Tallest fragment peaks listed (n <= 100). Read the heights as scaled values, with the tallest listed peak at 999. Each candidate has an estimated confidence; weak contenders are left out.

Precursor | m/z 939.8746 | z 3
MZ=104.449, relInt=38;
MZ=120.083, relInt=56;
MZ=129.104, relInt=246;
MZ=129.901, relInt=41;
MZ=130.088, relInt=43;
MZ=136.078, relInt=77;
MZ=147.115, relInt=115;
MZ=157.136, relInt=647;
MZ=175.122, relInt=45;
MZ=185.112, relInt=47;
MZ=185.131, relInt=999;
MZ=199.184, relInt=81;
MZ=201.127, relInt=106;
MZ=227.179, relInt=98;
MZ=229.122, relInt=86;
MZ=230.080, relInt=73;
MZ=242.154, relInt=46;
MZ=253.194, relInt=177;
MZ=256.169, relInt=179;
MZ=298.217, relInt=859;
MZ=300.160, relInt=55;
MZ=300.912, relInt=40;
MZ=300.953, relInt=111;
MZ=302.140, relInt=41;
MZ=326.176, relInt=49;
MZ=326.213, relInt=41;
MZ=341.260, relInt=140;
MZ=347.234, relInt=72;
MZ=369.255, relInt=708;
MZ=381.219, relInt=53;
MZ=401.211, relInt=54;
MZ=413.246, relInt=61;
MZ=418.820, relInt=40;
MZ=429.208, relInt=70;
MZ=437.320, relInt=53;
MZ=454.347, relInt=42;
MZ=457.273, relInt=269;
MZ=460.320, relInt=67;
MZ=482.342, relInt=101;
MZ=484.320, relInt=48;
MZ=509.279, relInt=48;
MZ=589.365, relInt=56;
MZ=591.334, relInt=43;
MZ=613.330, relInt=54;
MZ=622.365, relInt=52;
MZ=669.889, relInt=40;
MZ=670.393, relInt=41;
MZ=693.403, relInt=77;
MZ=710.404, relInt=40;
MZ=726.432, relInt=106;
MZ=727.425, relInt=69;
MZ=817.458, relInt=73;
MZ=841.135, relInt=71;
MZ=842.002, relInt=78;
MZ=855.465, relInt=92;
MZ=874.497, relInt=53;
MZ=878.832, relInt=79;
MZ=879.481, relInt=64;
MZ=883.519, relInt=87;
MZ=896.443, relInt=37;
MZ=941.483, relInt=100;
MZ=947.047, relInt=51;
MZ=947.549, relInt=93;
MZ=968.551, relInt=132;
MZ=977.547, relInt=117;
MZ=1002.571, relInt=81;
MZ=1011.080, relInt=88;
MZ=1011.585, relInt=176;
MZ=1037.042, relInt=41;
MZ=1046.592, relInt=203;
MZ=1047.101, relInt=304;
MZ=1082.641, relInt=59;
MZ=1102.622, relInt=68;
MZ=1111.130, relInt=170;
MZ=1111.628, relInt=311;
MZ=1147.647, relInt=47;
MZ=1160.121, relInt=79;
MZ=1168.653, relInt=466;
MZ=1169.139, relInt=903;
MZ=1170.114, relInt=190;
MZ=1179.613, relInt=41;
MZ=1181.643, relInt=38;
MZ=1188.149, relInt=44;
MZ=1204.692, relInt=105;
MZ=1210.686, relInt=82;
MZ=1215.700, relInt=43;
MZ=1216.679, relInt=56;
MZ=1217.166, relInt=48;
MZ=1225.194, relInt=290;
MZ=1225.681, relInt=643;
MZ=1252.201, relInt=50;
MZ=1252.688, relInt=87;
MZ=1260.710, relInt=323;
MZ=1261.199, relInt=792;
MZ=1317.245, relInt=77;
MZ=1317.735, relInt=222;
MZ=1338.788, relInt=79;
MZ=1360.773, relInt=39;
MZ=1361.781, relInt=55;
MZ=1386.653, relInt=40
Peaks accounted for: b2 at 185.131; b3 at 298.217; b4 at 369.255; a2 at 157.136; y20^2 at 1168.653; y22^2 at 1260.710; y19^2 isotope at 1111.628; b19^2 isotope at 1047.101; y21^2 at 1225.194; y1-18 at 129.104; y23^2 isotope at 1317.735; b19^2 at 1046.592; y17^2 isotope at 1011.585; y19^2 at 1111.130; a4 at 341.260; y8 at 968.551; y1 at 147.115; y12^2 at 726.432; b5 at 482.342; y16^2 isotope at 947.549; y7 at 855.465; y17^2 at 1011.080; y10 at 1210.686; y17-17^2 at 1002.571; y20-17^2 at 1160.121; y11 at 1338.788; y23^2 at 1317.245; y3 at 347.234; y19-17^2 at 1102.622; y4 at 460.320; internal IALD at 413.246; y5 at 589.365; y21-17^2 at 1216.679; internal ALD at 300.160; y15-17^2 at 874.497; y16^2 at 947.047; y22-17^2 at 1252.201; internal ELLK at 484.320; y1-17 at 130.088; a5 at 454.347; y11^2 isotope at 670.393; y11^2 at 669.889
Proposed peptides:
1. ALIALDEAQQAELLKEIIEHELTVK (near certain)
Chemical formula: C126H213N31O41
Calculated monoisotopic mass: 2816.5535 Da
Precursor mass error: +17.2 ppm
Intensity explained: 56%
Backbone bonds with an ion: 17 of 24
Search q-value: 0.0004
Source protein: DNA-binding protein Spo0J-like (noc, A0A1D2JYU8)
Protein's organism: Brochothrix thermosphacta
Observed mass: 2816.602 Da
Likely co-fragmented peptide: VSDVKPGQWLAIYGVGGLGNLALQYAK/3 at m/z 939.86, with b3 at 302.140; y3 at 381.219; b4 at 401.211; y4 at 509.279; y5 at 622.365; y6 at 693.403; b11 at 1181.643; y12 at 1204.692; y14 at 1360.773

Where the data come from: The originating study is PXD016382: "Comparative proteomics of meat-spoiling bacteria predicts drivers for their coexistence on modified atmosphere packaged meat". The sample: material: bacterial cells; medium: meat simulation medium; time: exponential growth phase. Cleaved with trypsin. Which instrument and fragmentation? Q Exactive HF-X and HCD.